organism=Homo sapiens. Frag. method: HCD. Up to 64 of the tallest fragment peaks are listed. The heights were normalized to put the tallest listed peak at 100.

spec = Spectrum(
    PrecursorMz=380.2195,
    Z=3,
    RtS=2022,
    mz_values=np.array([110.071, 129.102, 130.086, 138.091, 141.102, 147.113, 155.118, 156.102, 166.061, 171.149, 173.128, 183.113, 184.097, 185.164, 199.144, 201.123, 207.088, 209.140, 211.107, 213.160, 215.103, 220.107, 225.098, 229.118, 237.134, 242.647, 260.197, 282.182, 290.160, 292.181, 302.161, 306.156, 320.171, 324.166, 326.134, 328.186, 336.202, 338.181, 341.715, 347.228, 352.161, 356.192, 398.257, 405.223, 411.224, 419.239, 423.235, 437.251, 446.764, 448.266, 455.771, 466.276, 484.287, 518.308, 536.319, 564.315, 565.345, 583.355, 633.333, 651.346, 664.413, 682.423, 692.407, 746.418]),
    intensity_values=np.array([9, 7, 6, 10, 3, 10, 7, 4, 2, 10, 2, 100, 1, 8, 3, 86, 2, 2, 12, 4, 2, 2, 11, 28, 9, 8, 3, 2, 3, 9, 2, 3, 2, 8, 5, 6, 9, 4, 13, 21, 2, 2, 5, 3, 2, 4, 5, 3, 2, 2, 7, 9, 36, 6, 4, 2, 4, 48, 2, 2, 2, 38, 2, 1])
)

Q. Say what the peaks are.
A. Imm-H (110.071), y1-H2O (129.102), y1-NH3 (130.086), y1 (147.113), internal VV-CO (171.149), internal LV-CO (185.164), internal VV (199.144), a2 (201.123), internal HS-H2O (207.088), internal VH-CO (209.140), b2-H2O (211.107), internal LV (213.160), internal VD (215.103), internal HS (225.098), b2 (229.118), internal VH (237.134), y4^2 (242.647), y2 (260.197), y5^2 (292.181), internal VHS-H2O (306.156), internal HSL-H2O (320.171), internal VHS (324.166), b3-H2O (326.134), internal VDL (328.186), internal VVH (336.202), internal HSL (338.181), y6^2 (341.715), y3 (347.228), y7^2 (398.257), internal VVHS (423.235), internal VHSL (437.251), y8-H2O^2 (446.764), y8^2 (455.771), y4-H2O (466.276), y4 (484.287), y5-H2O (565.345), y5 (583.355), y6-H2O (664.413), y6 (682.423)

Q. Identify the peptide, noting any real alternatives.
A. EVDLVVHSLK (99%)